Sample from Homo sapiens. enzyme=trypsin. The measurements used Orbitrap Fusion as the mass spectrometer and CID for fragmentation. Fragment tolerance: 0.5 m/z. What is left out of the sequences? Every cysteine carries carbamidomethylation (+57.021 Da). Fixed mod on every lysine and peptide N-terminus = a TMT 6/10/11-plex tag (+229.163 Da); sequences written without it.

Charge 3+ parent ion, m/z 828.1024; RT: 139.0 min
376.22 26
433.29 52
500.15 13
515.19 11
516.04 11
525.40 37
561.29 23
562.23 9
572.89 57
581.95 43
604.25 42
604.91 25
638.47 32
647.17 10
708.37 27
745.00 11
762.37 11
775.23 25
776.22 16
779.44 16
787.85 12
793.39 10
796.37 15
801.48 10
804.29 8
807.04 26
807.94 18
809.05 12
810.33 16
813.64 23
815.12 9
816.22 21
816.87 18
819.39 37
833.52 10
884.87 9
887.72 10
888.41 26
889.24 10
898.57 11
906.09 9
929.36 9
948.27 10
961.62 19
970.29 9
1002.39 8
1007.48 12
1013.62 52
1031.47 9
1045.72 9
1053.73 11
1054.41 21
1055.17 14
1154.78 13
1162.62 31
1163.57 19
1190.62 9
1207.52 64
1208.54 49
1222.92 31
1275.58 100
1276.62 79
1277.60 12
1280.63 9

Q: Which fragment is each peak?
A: y1 +K (376.22) | y2 +G (433.29) | y3 +Q (561.29) | y4 +F (708.37) | y5 +A (779.44) | y9 (1207.52) | y9++ (604.25) | b4 (762.37) | b5 +A (833.52) | b7++ +DT (525.40) | b8 +L (1162.62) | b8++ (581.95) | b9 +L (1275.58) | b9++ (638.47) | b12++ +PDS (787.85) | b14++ +EA (888.41) | b15++ +F (961.62) | b7-H2O (1031.47) | y3 13C (562.23) | b8 13C (1163.57) | y9 13C (1208.54) | b9 13C (1276.62)

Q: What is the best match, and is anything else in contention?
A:
  QQEFADTLLPDSEAFQGK (confidence 0.99)

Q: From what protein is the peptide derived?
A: DnaJ homolog subfamily C member 16 (DNAJC16, Q9Y2G8), residues 427 to 444.

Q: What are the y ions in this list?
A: y1, y2, y3, y4, y5 and y9.